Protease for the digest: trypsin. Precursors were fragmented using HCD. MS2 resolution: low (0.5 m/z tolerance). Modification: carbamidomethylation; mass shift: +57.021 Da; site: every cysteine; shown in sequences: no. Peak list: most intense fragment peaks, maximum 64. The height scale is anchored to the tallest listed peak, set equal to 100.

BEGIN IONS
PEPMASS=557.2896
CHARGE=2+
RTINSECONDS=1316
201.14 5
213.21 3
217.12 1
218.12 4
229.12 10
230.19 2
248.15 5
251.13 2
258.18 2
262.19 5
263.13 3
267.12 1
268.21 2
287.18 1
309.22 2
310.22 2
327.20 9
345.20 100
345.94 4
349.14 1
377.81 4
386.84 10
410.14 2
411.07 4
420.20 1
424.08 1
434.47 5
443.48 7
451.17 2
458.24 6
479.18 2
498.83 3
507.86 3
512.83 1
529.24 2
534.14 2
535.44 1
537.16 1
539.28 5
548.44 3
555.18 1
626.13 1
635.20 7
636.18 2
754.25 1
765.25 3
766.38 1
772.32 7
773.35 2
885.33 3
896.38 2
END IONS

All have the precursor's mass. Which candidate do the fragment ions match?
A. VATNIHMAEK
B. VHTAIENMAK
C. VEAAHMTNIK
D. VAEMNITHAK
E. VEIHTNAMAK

E, namely VEIHTNAMAK. For the b and y ions, the match counts are 4 for A, 5 for B, 4 for C, 3 for D and 14 for E.

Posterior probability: 99%
Explained peaks: 386.84 = y7++ | 229.12 = b2 | 635.20 = y6 | 772.32 = y7 | 218.12 = y2 | 885.33 = y8 | 765.25 = b7 | 507.86 = y9++ | 773.35 = y7 isotope | 534.14 = y5 | 636.18 = y6 isotope | 896.38 = b8 | 349.14 = y3 | 420.20 = y4 | 766.38 = b7 isotope